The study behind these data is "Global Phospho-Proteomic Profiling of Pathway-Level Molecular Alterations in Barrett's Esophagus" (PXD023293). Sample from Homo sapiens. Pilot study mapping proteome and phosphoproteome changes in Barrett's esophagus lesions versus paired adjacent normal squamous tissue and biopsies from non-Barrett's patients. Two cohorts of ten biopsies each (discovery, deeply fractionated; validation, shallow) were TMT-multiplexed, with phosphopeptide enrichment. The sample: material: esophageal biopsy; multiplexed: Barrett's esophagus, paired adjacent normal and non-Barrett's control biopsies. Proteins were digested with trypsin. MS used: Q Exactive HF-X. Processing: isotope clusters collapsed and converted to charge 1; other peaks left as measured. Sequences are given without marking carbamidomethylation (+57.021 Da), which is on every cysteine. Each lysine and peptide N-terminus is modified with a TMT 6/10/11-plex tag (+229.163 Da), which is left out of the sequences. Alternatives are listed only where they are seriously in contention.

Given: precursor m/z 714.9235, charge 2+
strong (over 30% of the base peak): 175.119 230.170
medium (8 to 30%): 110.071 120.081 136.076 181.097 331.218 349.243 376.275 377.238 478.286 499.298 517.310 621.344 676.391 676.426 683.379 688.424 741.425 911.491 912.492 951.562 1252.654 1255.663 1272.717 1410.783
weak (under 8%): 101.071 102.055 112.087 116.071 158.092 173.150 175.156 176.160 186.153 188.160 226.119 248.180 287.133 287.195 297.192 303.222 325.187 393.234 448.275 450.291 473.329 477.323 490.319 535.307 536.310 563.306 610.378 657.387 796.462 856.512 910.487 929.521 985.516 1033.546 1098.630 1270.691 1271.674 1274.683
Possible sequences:
1. TFPLPAVGLER (99%)
Modifications: only the fixed ones
Mass error: -1.0 ppm
Share of listed intensity explained: 40%
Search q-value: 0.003
Protein: Mitochondrial nucleoid-associated protein 1 (MTNAP1, Q9BSJ5)
Observed mass: 1427.832 Da
Stretches of unproven order: P3-L4, P5-A6, V7-E10
Peak labels: immonium E = 102.055 | immonium R-17 = 112.087 | immonium F = 120.081 | y1-17 = 158.092 | y1 = 175.119 | tag ion = 230.170 | y2-17 = 287.133 | a1 = 303.222 | internal PAVG = 325.187 | b1 = 331.218 | a2 = 450.291 | b2 = 478.286 | b4 = 688.424 | y7 = 741.425 | b6 = 856.512 | y9 = 951.562 | y10 = 1098.630